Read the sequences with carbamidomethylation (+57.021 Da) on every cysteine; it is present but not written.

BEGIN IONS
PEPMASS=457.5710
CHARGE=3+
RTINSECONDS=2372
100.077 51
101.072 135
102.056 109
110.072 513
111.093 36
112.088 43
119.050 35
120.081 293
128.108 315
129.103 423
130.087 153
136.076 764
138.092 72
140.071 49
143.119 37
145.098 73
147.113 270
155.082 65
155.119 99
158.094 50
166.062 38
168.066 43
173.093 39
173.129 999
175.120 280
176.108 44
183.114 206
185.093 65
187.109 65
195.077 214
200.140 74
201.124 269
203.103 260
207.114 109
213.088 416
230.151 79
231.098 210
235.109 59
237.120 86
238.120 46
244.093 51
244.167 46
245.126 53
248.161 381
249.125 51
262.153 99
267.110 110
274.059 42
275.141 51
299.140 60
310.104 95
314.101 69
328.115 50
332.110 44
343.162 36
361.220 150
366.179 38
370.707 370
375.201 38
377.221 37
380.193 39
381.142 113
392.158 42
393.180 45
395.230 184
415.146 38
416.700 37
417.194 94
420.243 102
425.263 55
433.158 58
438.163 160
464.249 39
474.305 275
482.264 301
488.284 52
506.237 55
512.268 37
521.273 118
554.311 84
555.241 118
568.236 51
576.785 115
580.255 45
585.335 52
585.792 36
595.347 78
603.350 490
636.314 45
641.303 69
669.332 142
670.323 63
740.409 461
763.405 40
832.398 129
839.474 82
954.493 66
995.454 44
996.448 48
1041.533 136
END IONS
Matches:
#1 VTESDVHEIVSR	99%
Modifications: none
Monoisotopic mass: 1369.6838 Da
Explained intensity: 41%
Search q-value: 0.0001
Measured neutral mass: 1369.691 Da
Peak identities:
m/z 175.120: y1
m/z 262.153: y2
m/z 361.220: y3
m/z 474.305: y4
m/z 603.350: y5
m/z 740.409: y6
m/z 370.707: y6++
m/z 839.474: y7
m/z 420.243: y7++
m/z 954.493: y8
m/z 1041.533: y9
m/z 521.273: y9++
m/z 585.792: y10++
m/z 636.314: y11++
m/z 201.124: b2
m/z 417.194: b4
m/z 158.094: y1-NH3
m/z 245.126: y2-NH3
m/z 585.335: y5-H2O
m/z 512.268: y9-H2O++
m/z 576.785: y10-H2O++
m/z 183.114: b2-H2O
m/z 173.129: a2
m/z 314.101: int(ESD-H2O)
m/z 332.110: int(ESD)
m/z 366.179: int(VHE)
m/z 380.193: int(HEI)
m/z 433.158: int(TESD)
m/z 102.056: imm E
m/z 110.072: imm H
m/z 112.088: imm R-NH3

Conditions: The study's record names Candidatus Kuenenia stuttgartensis and Candidatus Brocadia sapporoensis. Recorded for this sample: material: enrichment culture biomass. The protease here was trypsin. Spectra were acquired by HCD fragmentation; the instrument was Q Exactive.